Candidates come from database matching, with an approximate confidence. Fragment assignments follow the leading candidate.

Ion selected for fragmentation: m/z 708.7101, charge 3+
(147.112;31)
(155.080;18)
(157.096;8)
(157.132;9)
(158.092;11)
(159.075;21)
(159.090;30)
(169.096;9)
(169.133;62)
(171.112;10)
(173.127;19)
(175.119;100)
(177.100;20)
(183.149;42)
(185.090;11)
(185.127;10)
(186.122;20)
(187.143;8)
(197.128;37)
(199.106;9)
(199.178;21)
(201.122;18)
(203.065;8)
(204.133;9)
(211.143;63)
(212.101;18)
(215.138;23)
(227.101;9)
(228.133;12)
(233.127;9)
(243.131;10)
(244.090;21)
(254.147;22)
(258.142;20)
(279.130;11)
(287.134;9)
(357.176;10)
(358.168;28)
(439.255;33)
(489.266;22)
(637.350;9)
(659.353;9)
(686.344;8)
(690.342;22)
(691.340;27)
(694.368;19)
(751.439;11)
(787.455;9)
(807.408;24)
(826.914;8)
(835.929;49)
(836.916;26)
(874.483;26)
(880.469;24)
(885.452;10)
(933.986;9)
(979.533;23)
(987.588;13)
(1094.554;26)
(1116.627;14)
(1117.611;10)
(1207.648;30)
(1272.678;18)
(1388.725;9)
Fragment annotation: 175.12 [y1+]; 659.35 [y5+]; 787.46 [y6+]; 874.48 [y7+]; 987.59 [y8+]; 1116.63 [y9+]; 1272.68 [y11+]; 694.37 [y12++]; 807.41 [y14++]; 835.93 [y15++]; 885.45 [y16++]; 933.99 [y17++]; 258.14 [b3+]; 158.09 [y1-NH3+]; 826.91 [y15-H2O++]; 254.15 [internal-PVG]
Proposed sequence: SGLPVGPEN(deam)GVELSKEELIR
Confidence: 70%
Next best: -
Neutral mass: 2123.108 Da

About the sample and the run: Sampled organism(s): Homo sapiens. Recorded for this sample: strain: HBLAK; material: cultured cells; genotype: empty vector control; health: benign urothelial; medium: CnT-Prime epithelial culture medium. Proteins were cut into peptides with trypsin. Spectra were acquired by HCD fragmentation; the instrument was Q Exactive.